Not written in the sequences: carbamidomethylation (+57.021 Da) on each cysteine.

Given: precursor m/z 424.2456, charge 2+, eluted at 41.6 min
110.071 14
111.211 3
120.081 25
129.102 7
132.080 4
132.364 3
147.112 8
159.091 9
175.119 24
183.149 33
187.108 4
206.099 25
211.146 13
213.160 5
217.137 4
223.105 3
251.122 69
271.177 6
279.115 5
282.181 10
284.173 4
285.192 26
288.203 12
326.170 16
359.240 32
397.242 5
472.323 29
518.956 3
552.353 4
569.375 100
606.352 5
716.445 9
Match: MFPIAIR [99%]
Formula: C40H66N10O8S
Calculated mass: 846.4786 Da
Error: -2.3 ppm
Share of listed intensity explained: 68%
Cleavages seen: 6 of 6
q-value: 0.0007
Neutral mass: 846.477 Da
Residues whose order the peaks leave open: none
Peak assignments:
immonium F 120.081
y1 175.119
a2 251.122
y2-NH3 271.177
b2 279.115
PIA internal 282.181
y5++ 285.192
y2 288.203
y3 359.240
y4 472.323
y5-NH3 552.353
y5 569.375
y6 716.445

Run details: The sample is from Bos taurus. Protease used: trypsin. Data were collected with HCD fragmentation on Q Exactive HF.